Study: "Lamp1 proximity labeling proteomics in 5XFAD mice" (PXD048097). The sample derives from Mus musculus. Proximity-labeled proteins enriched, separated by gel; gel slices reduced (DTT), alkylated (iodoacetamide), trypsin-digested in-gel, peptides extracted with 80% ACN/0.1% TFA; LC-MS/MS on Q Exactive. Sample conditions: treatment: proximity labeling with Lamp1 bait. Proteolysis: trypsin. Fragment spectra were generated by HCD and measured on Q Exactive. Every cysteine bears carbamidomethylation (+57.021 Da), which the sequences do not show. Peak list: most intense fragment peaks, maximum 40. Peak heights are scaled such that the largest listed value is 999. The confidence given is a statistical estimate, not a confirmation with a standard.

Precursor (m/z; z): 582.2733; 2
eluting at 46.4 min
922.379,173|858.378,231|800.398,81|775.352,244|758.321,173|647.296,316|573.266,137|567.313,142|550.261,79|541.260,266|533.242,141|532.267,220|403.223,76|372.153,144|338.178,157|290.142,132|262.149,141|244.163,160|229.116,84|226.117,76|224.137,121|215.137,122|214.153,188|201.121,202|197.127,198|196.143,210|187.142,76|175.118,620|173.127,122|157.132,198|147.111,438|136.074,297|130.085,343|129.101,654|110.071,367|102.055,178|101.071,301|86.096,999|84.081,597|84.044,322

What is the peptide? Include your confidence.
QLM[+15.9949]QDELDR
Chance of being right: 99%

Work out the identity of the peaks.
84.044 imm E-H2O, 86.096 imm L/I, 101.071 a1, 102.055 imm E, 175.118 y1, 214.153 a2, 224.137 b2-H2O, 290.142 y2, 372.153 b3-NH3, 403.223 y3, 532.267 y4, 573.266 p-H2O++, 647.296 y5, 758.321 y6-NH3, 775.352 y6, 922.379 y7

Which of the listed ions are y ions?
y1, y2, y3, y4, y5, y6 and y7.